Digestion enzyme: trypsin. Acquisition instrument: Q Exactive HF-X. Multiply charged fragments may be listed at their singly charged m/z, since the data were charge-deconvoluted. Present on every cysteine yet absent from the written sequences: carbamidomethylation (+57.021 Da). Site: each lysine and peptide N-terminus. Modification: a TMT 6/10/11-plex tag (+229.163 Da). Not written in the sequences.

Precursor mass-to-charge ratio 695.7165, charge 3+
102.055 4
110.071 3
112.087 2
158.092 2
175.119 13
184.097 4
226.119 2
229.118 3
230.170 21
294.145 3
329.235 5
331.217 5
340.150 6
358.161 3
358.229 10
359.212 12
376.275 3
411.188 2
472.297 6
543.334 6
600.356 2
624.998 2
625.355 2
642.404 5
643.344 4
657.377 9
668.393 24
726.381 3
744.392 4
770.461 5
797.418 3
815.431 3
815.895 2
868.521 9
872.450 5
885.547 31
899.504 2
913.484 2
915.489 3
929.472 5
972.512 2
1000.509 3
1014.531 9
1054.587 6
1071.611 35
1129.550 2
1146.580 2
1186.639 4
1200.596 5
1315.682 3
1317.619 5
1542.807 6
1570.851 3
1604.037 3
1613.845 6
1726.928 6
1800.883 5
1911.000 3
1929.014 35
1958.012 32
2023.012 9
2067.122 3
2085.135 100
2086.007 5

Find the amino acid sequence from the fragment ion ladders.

The neutral mass calculated from the precursor m/z 695.7165 and charge 3+ is 2084.128 Da.

y series, read from the C-terminus, beginning at water plus a proton (19.018):
y1 175.119: +156.101 = R
y? 885.547: +710.428 = a gap (residues unknown)
y? 1071.611: +186.064 = possibly W, or A + D, or E + G (order not shown)
y? 1186.639: +115.028 = D
y? 1315.682: +129.043 = E
y? 1542.807: +227.125 = possibly A + R, or L/I + N, or Q + V (order not shown)
y? 1613.845: +71.038 = A
y? 1726.928: +113.083 = L/I
Spacing between the final y ion and MH+: 358.21 = E with the terminal +229.16

b series, read from the N-terminus, beginning at a proton (1.007):
b1 359.212: +358.205 = E with the terminal +229.16
b2 472.297: +113.085 = L/I
b3 543.334: +71.037 = A
b4 600.356: +57.022 = G
b5 657.377: +57.021 = G
b6 770.461: +113.084 = L/I
b7 899.504: +129.043 = E
b8 1014.531: +115.027 = D
b? 1200.596: +186.065 = possibly W, or A + D, or E + G (order not shown)

The steps fix ELAGGLED[gap 186.065][gap 710.428]R, where a mass stands for residues that they leave open. L stands for leucine or isoleucine, which have the same mass.

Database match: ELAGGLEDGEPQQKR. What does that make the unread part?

GE accounts for the 186.065 gap (calc. 186.064).
PQQK(tmt) accounts for the 710.428 gap (calc. 710.428).
Whole peptide: calculated 2084.127 Da, measured 2084.128.

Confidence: confident
Peak annotations: 102.055 (immonium E), 112.087 (immonium R-17), 158.092 (y1-17), 175.119 (y1), 230.170 (cleaved tag), 331.217 (a1), 340.150 (int(LED-18)), 358.161 (int(LED)), 359.212 (b1), 472.297 (b2), 543.334 (b3), 600.356 (b4), 657.377 (b5), 770.461 (b6), 868.521 (y5-17), 885.547 (y5), 899.504 (b7), 1014.531 (b8), 1054.587 (y7-17), 1071.611 (y7), 1186.639 (y8), 1200.596 (b10), 1315.682 (y9), 1542.807 (y12), 1613.845 (y13), 1726.928 (y14), 2085.135 (precursor)